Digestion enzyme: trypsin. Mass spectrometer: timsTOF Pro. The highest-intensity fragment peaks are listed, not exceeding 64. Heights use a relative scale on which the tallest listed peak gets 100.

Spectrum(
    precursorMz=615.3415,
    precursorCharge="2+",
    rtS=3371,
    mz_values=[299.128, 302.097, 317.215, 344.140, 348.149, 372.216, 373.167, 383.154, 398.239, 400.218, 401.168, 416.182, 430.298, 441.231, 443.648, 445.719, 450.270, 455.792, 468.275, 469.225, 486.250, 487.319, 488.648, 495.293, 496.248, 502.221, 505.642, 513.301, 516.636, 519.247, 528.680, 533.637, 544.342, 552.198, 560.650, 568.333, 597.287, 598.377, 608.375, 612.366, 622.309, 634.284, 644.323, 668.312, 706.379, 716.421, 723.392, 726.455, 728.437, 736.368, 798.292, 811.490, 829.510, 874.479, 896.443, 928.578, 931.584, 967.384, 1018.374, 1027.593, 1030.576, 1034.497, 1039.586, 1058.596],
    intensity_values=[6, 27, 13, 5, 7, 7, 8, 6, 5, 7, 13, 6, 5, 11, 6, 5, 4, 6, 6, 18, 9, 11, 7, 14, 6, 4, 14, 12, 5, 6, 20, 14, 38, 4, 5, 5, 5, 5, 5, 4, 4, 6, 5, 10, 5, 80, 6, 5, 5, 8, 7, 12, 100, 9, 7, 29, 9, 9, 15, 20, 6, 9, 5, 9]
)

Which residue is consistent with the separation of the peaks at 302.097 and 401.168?
The residue mass of valine (V) is 99.068, which matches the gap of 99.071.

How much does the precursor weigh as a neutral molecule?
Result 1228.668 Da; calc: (m/z − 1.00728) × 2.

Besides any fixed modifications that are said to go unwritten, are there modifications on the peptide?
None to report.

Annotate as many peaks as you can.
317.215 = y3 +LGK, 430.298 = y4 +I, 487.319 = y5 +G, 544.342 = y6 +G, 716.421 = y8 +TA, 829.510 = y9 +L, 928.578 = y10 +V, 302.097 = b3 +GDE, 401.168 = b4 +V, 811.490 = y9-H2O, 455.792 = y10-H2O++, 383.154 = b4-H2O, 496.248 = b5-H2O, 597.287 = b6-H2O, 668.312 = b7-H2O, 373.167 = a4

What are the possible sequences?
* GDEVLTAGGILGK (confident, 99%)

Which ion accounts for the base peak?
The m/z 829.510 peak is y9, meaning the last 9 residues (LTAGGILGK), charge 1+.

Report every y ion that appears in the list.
y3, y4, y5, y6, y8, y9 and y10.

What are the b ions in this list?
b3 and b4.